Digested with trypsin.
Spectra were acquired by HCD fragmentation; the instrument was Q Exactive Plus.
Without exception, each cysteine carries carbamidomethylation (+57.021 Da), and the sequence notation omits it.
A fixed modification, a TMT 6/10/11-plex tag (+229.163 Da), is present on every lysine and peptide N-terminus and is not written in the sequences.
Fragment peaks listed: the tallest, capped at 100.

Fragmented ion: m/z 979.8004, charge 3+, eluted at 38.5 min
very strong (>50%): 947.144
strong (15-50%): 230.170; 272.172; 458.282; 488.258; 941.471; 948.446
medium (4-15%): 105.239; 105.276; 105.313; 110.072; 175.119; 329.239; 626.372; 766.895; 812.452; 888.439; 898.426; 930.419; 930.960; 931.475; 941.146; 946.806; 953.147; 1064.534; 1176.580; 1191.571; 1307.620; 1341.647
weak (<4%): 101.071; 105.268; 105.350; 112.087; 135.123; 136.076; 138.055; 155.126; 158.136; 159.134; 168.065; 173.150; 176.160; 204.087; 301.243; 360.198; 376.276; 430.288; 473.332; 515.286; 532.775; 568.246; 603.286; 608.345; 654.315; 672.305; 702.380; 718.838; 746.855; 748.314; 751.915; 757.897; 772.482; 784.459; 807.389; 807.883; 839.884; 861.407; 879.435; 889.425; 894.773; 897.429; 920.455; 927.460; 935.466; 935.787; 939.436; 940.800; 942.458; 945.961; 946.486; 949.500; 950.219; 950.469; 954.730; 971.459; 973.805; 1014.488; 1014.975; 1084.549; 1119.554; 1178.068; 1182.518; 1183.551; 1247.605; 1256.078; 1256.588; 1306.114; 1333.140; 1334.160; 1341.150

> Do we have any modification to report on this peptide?
Yes. Modification entry: phosphorylation on S16.

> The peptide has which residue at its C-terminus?
It is arginine (R).

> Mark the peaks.
y1 +R = 175.119 | y4 +GGA = 360.198 | y6 +GA = 488.258 | y7 +D = 603.286 | b1 +V = 329.239 | b2 +E = 458.282 | b4 +PA = 626.372 | b5 +W = 812.452 | b6 +H = 949.500 | b7 +D = 1064.534 | b7^2 = 532.775 | b9 +QD = 1307.620 | b9^2 = 654.315 | b10^2 +E = 718.838 | b15^2 = 1084.549 | y8-H3PO4 = 672.305 | y9-H3PO4^2 = 515.286 | y11-H3PO4^2 = 608.345 | y13-H3PO4^2 = 702.380 | y14-H3PO4^2 = 766.895 | y16-H3PO4^2 = 888.439 | y17-H3PO4^2 = 945.961 | y18-H3PO4^2 = 1014.488 | y21-H3PO4^2 = 1191.571 | y22-H3PO4^2 = 1256.078 | b17-H3PO4^2 = 1176.580 | b22-H3PO4^2 = 1333.140 | a1 = 301.243 | a2 = 430.288 | a5 = 784.459 | precursor-H3PO4^3 = 947.144 | precursor-H2O^3 = 973.805 | Imm-Q = 101.071 | Imm-H = 110.072 | Imm-R-NH3 = 112.087 | whole tag = 230.170 | y22-H3PO4^2+i = 1256.588

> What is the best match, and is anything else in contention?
{"VEPAWHDQDETSSVKS(ph)DGAGGAR": "95%"}

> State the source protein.
La-related protein 1 (Larp1, Q6ZQ58), residues 287 to 309.

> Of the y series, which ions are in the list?
y1, y4, y6 and y7.

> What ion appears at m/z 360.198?
It is y4 at m/z 360.198: the last 4 residues (GGAR), charge 1+.

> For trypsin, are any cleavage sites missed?
Yes, 1; the enzyme did not cut after K15.